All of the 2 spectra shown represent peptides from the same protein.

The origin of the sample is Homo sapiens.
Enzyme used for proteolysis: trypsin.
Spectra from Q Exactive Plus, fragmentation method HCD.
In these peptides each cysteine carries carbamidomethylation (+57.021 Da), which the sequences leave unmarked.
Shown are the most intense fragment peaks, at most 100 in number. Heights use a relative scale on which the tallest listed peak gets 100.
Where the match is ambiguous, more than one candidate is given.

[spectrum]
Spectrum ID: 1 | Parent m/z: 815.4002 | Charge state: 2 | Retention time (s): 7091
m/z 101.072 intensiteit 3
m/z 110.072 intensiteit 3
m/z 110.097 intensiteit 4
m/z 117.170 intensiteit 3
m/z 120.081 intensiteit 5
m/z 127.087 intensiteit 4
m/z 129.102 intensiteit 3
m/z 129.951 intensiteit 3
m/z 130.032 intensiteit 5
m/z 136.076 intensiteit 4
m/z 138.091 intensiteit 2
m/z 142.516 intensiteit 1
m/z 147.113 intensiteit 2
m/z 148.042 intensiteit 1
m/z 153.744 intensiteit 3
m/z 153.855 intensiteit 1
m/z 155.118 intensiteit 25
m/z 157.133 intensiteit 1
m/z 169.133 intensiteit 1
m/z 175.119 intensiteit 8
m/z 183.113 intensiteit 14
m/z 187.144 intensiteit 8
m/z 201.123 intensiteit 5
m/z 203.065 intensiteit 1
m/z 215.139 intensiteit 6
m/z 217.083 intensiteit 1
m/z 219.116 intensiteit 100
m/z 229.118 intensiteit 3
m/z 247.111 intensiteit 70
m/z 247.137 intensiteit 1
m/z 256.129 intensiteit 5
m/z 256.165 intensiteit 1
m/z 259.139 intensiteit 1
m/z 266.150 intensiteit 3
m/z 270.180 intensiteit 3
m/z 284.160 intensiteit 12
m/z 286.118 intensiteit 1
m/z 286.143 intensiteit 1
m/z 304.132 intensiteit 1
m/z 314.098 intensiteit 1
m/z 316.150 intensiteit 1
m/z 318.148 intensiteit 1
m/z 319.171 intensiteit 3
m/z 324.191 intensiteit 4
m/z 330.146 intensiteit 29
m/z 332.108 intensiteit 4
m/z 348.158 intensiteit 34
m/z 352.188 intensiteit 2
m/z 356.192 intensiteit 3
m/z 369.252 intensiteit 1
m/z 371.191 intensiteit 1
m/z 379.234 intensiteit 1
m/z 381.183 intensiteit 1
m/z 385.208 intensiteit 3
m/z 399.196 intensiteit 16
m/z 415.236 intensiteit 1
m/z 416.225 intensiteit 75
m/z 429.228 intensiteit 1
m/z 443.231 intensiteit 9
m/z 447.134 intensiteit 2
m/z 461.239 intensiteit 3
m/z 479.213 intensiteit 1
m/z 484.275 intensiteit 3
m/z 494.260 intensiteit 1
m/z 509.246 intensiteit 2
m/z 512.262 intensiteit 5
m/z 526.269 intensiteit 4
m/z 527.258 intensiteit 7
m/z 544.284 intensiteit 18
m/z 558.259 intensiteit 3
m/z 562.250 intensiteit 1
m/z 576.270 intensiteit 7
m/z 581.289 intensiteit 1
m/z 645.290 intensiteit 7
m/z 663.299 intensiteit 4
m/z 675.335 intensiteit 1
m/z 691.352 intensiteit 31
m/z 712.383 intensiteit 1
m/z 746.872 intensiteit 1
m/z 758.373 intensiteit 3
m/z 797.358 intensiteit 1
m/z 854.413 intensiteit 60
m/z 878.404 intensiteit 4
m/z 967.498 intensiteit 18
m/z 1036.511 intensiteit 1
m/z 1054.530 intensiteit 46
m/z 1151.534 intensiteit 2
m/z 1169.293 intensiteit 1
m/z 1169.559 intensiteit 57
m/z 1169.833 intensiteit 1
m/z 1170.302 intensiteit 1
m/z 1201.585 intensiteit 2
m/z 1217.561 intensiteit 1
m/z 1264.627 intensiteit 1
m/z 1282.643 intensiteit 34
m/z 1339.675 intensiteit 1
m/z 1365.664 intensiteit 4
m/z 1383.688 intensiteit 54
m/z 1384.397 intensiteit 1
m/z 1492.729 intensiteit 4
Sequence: M[+15.9949]VTLDSIYFQPGSR
How sure: almost certain
Explained peaks:
- 101.072: immonium Q
- 120.081: immonium F
- 136.076: immonium Y
- 175.119: y1
- 183.113: b2-CH4SO
- 187.144: internal TL-CO
- 201.123: internal VT
- 203.065: internal DS
- 215.139: internal TL
- 219.116: a2
- 229.118: internal LD
- 247.111: b2
- 284.160: b3-CH4SO
- 316.150: internal LDS
- 319.171: y3
- 330.146: b3-H2O
- 348.158: b3
- 399.196: y4-NH3
- 416.225: y4
- 443.231: b4-H2O
- 461.239: b4
- 479.213: internal DSIY
- 526.269: y5-H2O
- 527.258: y5-NH3
- 544.284: y5
- 558.259: b5-H2O
- 576.270: b5
- 645.290: b6-H2O
- 663.299: b6
- 691.352: y6
- 712.383: b7-CH4SO
- 758.373: b7-H2O
- 854.413: y7
- 967.498: y8
- 1036.511: y9-H2O
- 1054.530: y9
- 1169.559: y10
- 1264.627: y11-H2O
- 1282.643: y11
- 1383.688: y12

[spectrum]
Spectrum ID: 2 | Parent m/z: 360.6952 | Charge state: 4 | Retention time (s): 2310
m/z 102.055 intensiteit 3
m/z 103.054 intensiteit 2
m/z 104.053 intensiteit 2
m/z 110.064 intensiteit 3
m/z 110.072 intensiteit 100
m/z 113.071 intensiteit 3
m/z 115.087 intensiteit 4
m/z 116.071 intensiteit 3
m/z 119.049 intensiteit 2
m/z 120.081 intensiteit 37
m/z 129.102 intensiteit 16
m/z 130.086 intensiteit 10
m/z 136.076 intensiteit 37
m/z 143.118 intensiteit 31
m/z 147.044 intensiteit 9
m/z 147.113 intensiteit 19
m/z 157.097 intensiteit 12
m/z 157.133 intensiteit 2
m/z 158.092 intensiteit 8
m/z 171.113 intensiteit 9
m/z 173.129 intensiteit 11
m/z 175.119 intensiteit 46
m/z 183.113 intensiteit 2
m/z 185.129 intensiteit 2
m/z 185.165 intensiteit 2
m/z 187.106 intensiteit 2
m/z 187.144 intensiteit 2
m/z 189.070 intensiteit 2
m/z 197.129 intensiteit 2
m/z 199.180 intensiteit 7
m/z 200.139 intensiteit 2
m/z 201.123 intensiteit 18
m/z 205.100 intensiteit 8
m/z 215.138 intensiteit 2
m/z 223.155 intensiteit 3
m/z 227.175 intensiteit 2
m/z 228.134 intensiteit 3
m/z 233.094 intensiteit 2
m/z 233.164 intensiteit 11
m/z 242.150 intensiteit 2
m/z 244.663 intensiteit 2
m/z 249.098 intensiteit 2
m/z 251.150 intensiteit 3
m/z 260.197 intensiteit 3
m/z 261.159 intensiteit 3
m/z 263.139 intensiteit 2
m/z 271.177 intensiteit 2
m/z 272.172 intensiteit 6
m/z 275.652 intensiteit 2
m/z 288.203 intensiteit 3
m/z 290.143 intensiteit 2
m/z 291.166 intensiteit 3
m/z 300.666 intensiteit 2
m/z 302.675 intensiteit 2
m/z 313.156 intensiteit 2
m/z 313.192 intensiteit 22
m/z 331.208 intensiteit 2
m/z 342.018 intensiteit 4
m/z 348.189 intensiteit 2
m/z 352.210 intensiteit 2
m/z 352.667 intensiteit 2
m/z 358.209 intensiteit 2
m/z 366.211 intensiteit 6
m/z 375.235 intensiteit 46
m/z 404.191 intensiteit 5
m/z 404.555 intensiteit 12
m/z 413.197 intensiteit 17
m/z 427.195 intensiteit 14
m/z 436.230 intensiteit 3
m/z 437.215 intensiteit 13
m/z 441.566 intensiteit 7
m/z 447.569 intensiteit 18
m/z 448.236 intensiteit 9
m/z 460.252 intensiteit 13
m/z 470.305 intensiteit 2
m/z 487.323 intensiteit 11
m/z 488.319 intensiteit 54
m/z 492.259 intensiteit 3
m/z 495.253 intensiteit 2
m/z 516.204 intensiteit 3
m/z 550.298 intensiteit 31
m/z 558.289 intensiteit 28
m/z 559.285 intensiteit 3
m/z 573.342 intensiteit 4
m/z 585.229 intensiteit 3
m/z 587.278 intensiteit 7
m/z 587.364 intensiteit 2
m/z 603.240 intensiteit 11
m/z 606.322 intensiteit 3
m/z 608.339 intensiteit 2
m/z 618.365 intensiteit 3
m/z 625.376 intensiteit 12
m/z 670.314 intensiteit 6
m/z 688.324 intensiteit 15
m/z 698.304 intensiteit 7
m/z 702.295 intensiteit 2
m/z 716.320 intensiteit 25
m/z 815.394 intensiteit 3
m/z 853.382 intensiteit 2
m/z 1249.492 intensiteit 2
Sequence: VEDRDSLHISLR
How sure: almost certain
Explained peaks:
- 102.055: immonium E
- 110.072: immonium H
- 158.092: y1-NH3
- 175.119: y1
- 201.123: a2
- 244.663: y4++
- 271.177: y2-NH3
- 288.203: y2
- 313.192: y5++
- 358.209: y3-NH3
- 366.211: y9+++
- 375.235: y3
- 404.555: y10+++
- 447.569: y11+++
- 470.305: y4-H2O
- 488.319: y4
- 516.204: internal EDRD
- 606.322: y10++
- 625.376: y5
- 815.394: b7

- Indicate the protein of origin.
  FRAS1-related extracellular matrix protein 2 (FREM2, Q5SZK8).